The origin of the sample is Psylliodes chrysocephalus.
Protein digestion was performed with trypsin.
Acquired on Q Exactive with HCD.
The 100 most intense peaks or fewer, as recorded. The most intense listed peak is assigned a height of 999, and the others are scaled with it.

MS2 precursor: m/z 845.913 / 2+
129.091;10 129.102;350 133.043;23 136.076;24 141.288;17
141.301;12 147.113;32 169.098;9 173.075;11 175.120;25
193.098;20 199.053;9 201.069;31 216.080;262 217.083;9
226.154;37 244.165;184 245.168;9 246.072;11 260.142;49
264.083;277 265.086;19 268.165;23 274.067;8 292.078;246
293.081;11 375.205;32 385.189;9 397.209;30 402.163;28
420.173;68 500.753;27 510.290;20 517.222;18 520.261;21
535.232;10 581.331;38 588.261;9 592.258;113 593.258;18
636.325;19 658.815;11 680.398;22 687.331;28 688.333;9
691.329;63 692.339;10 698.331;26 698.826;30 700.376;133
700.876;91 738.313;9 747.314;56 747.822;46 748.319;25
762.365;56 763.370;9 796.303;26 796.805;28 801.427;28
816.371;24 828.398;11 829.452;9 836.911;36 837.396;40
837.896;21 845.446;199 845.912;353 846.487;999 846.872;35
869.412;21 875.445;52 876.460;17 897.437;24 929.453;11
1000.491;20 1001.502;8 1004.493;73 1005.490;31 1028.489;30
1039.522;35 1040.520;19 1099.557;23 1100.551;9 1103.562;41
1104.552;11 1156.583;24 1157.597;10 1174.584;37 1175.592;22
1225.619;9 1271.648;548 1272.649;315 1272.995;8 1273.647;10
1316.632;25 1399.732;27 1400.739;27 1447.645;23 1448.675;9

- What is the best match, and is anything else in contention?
  C[+57.0215]MKPAVELAVGC[+57.0215]MPK
Reliability: 99%

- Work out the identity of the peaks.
  y12 1271.648 | p++ 845.912 | y1-H2O 129.102 | y12 M+1 1272.649 | a2 264.083 | b2 292.078 | y2 244.165 | y13++ 700.376 | y5 592.258 | y13++ M+1 700.876 | y9 1004.493 | b3 420.173 | y6 691.329 | y7 762.365 | y8 875.445 | internal MK 260.142 | y10 1103.562 | p-NH3++ 837.396 | internal PAVELA 581.331 | y11 1174.584 | y2-H2O 226.154 | p-H2O++ 836.911 | y1 147.113 | y3 375.205 | y9 M+1 1005.490 | internal PAVE 397.209 | b6 687.331 | b3-H2O 402.163 | y13 1399.732 | y13 M+1 1400.739 | b9++ 500.753 | b12 1316.632 | b7 816.371 | b11 1156.583 | internal PAV 268.165 | b10 1099.557 | a1 133.043 | b13 1447.645 | y11 M+1 1175.592 | p-NH3++ M+1 837.896 | internal PAVEL 510.290 | b9 1000.491 | a2 M+1 265.086 | y12++ 636.325 | b4 517.222 | y5 M+1 593.258 | b12++ 658.815 | b8 929.453 | b2 M+1 293.081 | y4 535.232 | y12 M+2 1273.647 | y6 M+1 692.339 | b5 588.261 | internal PA 169.098 | b10 M+1 1100.551 | b6 M+1 688.333 | y2 M+1 245.168 | y7 M+1 763.370 | b9 M+1 1001.502 | b2-H2O 274.067

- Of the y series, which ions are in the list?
  y1, y2, y3, y4, y5, y6, y7, y8, y9, y10, y11, y12 and y13.